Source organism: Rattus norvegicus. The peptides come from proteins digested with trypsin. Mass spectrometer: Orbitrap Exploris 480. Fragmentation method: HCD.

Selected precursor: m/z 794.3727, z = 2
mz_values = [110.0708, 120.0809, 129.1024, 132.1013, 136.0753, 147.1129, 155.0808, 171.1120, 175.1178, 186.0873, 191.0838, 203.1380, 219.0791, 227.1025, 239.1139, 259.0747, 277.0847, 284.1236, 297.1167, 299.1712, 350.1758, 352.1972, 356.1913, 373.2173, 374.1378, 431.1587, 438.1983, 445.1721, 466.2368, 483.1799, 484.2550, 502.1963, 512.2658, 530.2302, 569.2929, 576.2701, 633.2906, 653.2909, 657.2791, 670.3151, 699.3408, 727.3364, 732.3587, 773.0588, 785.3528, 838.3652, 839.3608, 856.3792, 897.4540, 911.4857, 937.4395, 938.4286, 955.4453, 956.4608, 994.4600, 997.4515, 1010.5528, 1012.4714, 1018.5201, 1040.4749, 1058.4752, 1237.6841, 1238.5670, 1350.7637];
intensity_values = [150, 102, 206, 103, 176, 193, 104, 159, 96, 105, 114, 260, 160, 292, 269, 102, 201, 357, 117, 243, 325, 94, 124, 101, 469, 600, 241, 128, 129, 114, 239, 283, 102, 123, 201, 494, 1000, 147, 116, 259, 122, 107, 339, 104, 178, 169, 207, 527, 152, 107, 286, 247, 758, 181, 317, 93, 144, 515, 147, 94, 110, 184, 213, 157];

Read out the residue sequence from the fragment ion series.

With m/z 794.3727 and charge 2+, the precursor has a neutral mass of 1586.731 Da.

The y series is read from the C-terminus and starts from water plus a proton (19.018):
y1 132.1013: +113.0835 = L/I
y2 203.1380: +71.0367 = A
y3 350.1758: +147.0378 = M(+15.99)
y5 576.2701: +226.0943 = perhaps E + P (order unknown)
y6 633.2906: +57.0205 = G
y7 732.3587: +99.0681 = V
What remains between the final y ion and the whole peptide (MH+)? 855.38 = an unread stretch

b series, read from the N-terminus, starting from a proton (1.007):
b2 171.1120: +170.1047 = perhaps A + V, or G + L/I (order unknown)
b3 299.1712: +128.0592 = Q
b4 356.1913: +57.0201 = G
b5 484.2550: +128.0637 = Q
b? 670.3151: +186.0601 = perhaps W, or A + D, or E + G (order unknown)
b? 727.3364: +57.0213 = G
b? 856.3792: +129.0428 = E
b? 955.4453: +99.0661 = V
b? 1012.4714: +57.0261 = G
b? 1238.5670: +226.0956 = perhaps E + P (order unknown)
Interval from the last b ion to the full peptide (MH+ less H2O): 331.16 = an unread stretch

These steps get as far as {170.1047}QGQ{186.0601}GEVG{226.0956}M[Oxidation]AL, leaving the gaps open. Mass does not tell L from I, so L stands for either.

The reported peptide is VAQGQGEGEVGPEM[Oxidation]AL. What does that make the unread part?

VA accounts for the 170.1047 gap (calc. 170.106).
GE accounts for the 186.0601 gap (calc. 186.064).
PE accounts for the 226.0956 gap (calc. 226.095).
Total: 1586.725 Da calculated, 1586.731 Da from the precursor.

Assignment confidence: 0.99
Identified fragments: 132.10: y(1) | 203.14: y(2) | 350.18: y(3) | 576.27: y(5) | 633.29: y(6) | 732.36: y(7) | 171.11: b(2) | 299.17: b(3) | 356.19: b(4) | 484.26: b(5) | 670.32: b(7) | 727.34: b(8) | 856.38: b(9) | 955.45: b(10) | 1012.47: b(11) | 1238.57: b(13) | 569.29: y(6)-CH4SO | 466.24: b(5)-H2O | 653.29: b(7)-NH3 | 838.37: b(9)-H2O | 839.36: b(9)-NH3 | 937.44: b(10)-H2O | 938.43: b(10)-NH3 | 994.46: b(11)-H2O | 699.34: a(8) | 785.35: precursor-H2O++ | 155.08: internal GP | 186.09: internal QG | 191.08: internal M[Oxidation]A-CO | 219.08: internal M[Oxidation]A | 227.10: internal PE | 259.07: internal EM[Oxidation]-H2O | 277.08: internal EM[Oxidation] | 284.12: internal GPE | 374.14: internal PEM[Oxidation] | 431.16: internal GPEM[Oxidation] | 445.17: internal PEM[Oxidation]A